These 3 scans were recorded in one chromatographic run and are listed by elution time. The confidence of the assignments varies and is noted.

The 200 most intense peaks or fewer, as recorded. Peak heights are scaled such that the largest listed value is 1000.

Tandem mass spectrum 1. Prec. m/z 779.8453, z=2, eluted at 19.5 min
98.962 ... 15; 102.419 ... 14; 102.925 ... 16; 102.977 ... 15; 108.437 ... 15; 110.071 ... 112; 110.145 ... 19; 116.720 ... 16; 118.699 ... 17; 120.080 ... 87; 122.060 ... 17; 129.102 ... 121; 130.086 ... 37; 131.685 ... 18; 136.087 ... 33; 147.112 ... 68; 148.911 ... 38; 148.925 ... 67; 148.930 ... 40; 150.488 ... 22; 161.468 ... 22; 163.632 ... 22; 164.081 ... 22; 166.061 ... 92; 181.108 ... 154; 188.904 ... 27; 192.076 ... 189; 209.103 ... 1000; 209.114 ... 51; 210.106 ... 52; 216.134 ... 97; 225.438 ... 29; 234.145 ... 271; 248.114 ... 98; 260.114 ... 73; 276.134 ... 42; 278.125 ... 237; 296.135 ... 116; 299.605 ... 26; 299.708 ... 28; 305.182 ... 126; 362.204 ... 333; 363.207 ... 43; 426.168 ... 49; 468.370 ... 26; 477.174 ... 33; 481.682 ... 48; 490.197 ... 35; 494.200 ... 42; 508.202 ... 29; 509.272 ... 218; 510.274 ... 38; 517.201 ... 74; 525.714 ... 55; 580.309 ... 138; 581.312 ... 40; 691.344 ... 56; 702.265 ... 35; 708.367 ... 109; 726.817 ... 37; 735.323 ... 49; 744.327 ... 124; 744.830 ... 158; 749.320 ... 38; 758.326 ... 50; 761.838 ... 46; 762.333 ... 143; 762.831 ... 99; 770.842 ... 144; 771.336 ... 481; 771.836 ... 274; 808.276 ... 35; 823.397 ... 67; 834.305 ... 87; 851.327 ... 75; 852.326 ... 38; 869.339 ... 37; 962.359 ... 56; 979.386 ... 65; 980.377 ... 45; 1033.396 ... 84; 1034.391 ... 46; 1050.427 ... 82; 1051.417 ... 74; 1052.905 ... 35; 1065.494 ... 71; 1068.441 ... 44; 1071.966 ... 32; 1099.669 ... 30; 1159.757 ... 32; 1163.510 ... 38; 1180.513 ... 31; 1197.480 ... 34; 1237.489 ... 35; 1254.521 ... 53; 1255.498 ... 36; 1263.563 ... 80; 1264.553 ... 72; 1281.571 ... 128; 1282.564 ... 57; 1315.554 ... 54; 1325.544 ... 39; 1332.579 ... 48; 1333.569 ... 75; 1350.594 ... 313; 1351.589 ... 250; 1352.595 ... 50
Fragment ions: no assignments
Peptide call: no peptide assigned

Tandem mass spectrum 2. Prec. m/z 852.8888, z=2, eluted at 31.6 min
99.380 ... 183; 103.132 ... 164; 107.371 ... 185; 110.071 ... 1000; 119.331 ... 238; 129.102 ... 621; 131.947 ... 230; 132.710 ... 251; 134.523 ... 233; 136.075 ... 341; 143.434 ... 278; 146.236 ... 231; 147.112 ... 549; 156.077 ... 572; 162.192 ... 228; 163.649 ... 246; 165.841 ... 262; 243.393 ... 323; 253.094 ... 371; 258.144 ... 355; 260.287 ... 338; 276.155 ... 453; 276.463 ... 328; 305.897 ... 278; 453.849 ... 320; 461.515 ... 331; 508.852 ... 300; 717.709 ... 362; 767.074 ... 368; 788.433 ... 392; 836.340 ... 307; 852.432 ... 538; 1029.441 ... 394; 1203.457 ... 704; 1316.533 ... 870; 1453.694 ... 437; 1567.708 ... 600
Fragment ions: no assignments
Peptide call: no peptide assigned

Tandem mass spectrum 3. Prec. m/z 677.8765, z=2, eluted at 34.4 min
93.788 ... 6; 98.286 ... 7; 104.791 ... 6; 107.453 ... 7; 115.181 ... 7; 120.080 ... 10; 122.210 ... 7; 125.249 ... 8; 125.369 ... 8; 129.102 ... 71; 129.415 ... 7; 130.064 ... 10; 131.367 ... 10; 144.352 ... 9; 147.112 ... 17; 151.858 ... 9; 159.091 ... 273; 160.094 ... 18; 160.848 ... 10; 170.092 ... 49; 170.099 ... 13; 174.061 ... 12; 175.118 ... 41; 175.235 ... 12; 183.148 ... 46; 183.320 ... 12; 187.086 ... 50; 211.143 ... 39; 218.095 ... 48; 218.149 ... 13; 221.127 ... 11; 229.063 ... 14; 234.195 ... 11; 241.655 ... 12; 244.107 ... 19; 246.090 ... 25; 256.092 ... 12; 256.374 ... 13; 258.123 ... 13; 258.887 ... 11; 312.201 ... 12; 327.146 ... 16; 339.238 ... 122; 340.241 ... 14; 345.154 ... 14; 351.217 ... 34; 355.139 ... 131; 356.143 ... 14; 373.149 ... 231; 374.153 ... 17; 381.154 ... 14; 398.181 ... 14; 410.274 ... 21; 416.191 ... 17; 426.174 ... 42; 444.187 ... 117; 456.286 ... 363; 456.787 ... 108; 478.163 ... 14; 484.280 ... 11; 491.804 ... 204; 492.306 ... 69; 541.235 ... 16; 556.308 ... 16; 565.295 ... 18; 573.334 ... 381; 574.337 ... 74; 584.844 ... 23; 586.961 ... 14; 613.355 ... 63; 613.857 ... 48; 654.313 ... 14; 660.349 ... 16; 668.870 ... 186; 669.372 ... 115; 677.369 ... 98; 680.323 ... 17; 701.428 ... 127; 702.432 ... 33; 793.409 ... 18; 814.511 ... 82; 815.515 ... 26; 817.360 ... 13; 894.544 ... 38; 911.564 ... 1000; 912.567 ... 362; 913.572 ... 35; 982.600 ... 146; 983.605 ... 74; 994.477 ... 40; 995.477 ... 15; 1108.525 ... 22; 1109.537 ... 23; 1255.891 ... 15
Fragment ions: no assignments
Peptide call: no reliable match
Some peaks fit a peptide that may have been co-isolated: NMNSNLDAFEAK/2 at m/z 677.31, with 147.112 y1; 218.149 y2; 246.090 b2; 565.295 y5; 680.323 y6; 793.409 y7; 994.477 y9; 1108.525 y10

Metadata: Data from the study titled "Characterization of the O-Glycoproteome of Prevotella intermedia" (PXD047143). Sample species: Prevotella intermedia ATCC 25611 = DSM 20706. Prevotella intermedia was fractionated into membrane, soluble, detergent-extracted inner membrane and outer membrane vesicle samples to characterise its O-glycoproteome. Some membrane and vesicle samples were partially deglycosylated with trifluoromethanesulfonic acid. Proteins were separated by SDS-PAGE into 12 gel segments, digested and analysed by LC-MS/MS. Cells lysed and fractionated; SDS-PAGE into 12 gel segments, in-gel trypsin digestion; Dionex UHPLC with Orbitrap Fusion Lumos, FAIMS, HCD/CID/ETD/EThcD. Sample conditions: strain: ATCC 25611. Proteins were subjected to digestion with trypsin. Instrument used: Orbitrap Fusion Lumos.